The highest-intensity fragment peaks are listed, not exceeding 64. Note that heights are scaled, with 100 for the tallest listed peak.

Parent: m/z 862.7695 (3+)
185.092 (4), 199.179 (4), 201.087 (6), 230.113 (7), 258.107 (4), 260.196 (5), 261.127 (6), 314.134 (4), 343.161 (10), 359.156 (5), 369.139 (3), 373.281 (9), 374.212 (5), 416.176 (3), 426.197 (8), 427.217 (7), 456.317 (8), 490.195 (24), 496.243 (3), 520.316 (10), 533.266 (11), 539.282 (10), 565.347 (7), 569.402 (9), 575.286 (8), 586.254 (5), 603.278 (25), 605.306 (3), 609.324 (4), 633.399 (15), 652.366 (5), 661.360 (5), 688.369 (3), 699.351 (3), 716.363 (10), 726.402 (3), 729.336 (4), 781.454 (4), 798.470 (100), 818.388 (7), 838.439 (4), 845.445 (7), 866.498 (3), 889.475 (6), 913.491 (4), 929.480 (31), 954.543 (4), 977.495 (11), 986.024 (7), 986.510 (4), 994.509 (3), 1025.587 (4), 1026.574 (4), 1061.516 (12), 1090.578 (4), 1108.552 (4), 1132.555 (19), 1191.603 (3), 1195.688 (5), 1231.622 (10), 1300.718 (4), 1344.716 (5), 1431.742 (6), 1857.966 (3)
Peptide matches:
1. SAAEEQLPSELSLVAGDVEKPSSSR 0.99
Modified residues: none
Chemical formula: C108H180N30O43
Calculated mass: 2585.2821 Da
Precursor error: +1.8 ppm
Share of listed intensity explained: 32%
Backbone bonds with an ion: 12 of 24
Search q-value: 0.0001
Residues whose order the peaks leave open: S1-A3, E5-Q6, P8-L11, G16-D17, V18-E19, P21-R25
Matched peaks: b3 at 230.113; int(PSE) at 314.134; int(VAGD) at 343.161; b4 at 359.156; int(LPSE) at 427.217; y5 at 533.266; y6 at 661.360; y14^2+ at 716.363; b7 at 729.336; y8 at 889.475; y18^2+ at 929.480; y19-NH3^2+ at 977.495; y19^2+ at 986.024; y10 at 1061.516; y11 at 1132.555; y12 at 1231.622; y13 at 1344.716; y14 at 1431.742; y18 at 1857.966

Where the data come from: The origin of the sample is Mus musculus. Conditions of this sample: strain: Pkd1 flox/flox; Pax8rtTA; TetOCre; material: primary kidney cell culture; extract: anti-Anks3 immunoprecipitate, 75 kDa gel band. Digested with trypsin. MS used: Q Exactive Plus.